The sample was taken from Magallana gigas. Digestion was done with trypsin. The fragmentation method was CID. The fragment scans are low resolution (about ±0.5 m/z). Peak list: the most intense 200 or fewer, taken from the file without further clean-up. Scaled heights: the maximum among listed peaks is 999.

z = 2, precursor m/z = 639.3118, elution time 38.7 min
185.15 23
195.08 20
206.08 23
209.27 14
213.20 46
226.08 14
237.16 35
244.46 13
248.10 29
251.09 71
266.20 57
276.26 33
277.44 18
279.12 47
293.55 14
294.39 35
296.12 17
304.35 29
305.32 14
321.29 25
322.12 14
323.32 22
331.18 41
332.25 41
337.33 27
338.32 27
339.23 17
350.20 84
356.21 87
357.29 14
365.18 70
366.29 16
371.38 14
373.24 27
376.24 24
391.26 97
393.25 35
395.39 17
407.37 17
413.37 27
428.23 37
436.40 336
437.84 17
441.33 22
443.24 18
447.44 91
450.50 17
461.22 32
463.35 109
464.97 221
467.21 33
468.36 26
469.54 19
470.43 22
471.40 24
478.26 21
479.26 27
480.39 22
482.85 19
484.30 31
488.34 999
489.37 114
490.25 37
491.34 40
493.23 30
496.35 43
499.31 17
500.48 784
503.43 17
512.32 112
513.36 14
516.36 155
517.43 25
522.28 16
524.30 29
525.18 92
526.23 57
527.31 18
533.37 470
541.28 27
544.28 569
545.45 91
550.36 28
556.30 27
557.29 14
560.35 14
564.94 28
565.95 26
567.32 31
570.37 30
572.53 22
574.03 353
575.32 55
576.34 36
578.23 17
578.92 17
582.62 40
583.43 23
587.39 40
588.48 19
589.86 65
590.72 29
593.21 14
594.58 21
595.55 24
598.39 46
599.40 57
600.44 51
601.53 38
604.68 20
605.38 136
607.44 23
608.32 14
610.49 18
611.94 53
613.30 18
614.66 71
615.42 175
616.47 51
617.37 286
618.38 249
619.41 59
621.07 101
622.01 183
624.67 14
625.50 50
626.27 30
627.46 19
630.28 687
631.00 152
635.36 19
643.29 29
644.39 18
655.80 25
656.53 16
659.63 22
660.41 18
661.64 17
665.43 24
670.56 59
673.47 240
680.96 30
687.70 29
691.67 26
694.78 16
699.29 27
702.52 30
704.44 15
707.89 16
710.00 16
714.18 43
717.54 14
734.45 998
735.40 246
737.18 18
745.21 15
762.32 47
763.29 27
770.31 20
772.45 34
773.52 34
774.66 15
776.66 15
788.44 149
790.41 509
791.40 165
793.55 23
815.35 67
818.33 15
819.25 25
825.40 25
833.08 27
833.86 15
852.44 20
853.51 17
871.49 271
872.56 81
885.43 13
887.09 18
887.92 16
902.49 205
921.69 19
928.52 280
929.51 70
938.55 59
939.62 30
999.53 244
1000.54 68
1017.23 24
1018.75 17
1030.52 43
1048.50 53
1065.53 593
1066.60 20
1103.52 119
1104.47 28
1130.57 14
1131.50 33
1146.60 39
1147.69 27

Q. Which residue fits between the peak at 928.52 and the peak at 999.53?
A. A residue mass of 71.04, that of alanine (A), matches the observed gap of 71.01.

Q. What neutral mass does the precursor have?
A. In daltons, 1276.609, from (m/z − 1.00728) × 2.

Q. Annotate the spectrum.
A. 391.26 y3 +SER | 488.34 y4 +P | 734.45 y6 +VF | 871.49 y7 +H | 436.40 y7^2 | 928.52 y8 +G | 464.97 y8^2 | 999.53 y9 +A | 500.48 y9^2 | 1146.60 y10 +F | 574.03 y10^2 | 279.12 b2 +MF | 350.20 b3 +A | 544.28 b5 +GH | 643.29 b6 +V | 790.41 b7 +F | 1103.52 b10 +PSE | 373.24 y3-H2O | 617.37 y5-H2O | 332.25 b3-H2O | 772.45 b7-H2O | 630.28 prec-H2O^2 | 489.37 y4 isotope | 545.45 b5 isotope | 735.40 y6 isotope | 791.40 b7 isotope | 872.56 y7 isotope | 929.51 y8 isotope | 1000.54 y9 isotope | 1104.47 b10 isotope | 1147.69 y10 isotope

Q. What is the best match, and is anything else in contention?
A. MFAGHVFPSER (99%)